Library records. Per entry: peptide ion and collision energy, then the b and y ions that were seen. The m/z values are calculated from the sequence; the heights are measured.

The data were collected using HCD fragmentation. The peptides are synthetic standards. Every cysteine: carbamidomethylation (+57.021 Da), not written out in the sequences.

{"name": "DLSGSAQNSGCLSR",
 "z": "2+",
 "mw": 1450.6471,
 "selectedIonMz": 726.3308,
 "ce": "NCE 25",
 "mzs": [175.12, 229.12, 262.15, 375.24, 460.20, 531.24, 592.29, 612.28, 679.32, 793.36, 921.42, 992.46, 1079.49, 1136.51, 1223.54],
 "intensities": [18, 27, 22, 20, 26, 23, 32, 100, 53, 79, 69, 69, 25, 37, 39],
 "annotation": ["y1", "b2", "y2", "y3", "b5", "b6", "y5", "y12(2+)", "y6", "y7", "y8", "y9", "y10", "y11", "y12"]}

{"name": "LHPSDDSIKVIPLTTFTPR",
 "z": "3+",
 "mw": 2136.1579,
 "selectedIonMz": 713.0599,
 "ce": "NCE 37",
 "mzs": [175.12, 251.15, 272.17, 373.22, 466.76, 520.29, 621.34, 722.38, 752.32, 835.47, 865.41, 932.52, 944.01, 1045.60, 1144.67, 1272.77, 1385.85, 1472.88],
 "intensities": [14, 74, 7, 2, 3, 3, 5, 14, 5, 7, 7, 100, 4, 31, 22, 17, 3, 2],
 "annotation": ["y1", "b2", "y2", "y3", "y8(2+)", "y4", "y5", "y6", "b7", "y7", "b8", "y8", "y17(2+)", "y9", "y10", "y11", "y12", "y13"]}

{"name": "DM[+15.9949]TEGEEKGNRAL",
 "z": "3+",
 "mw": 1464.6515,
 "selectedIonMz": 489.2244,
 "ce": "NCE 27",
 "mzs": [263.07, 329.70, 364.12, 394.22, 458.75, 487.26, 530.30, 551.78, 602.30, 658.40, 787.44],
 "intensities": [19, 3, 3, 9, 1, 27, 10, 27, 100, 2, 1],
 "annotation": ["b2", "y6(2+)", "b3", "y7(2+)", "y8(2+)", "y9(2+)", "y5", "y10(2+)", "y11(2+)", "y6", "y7"]}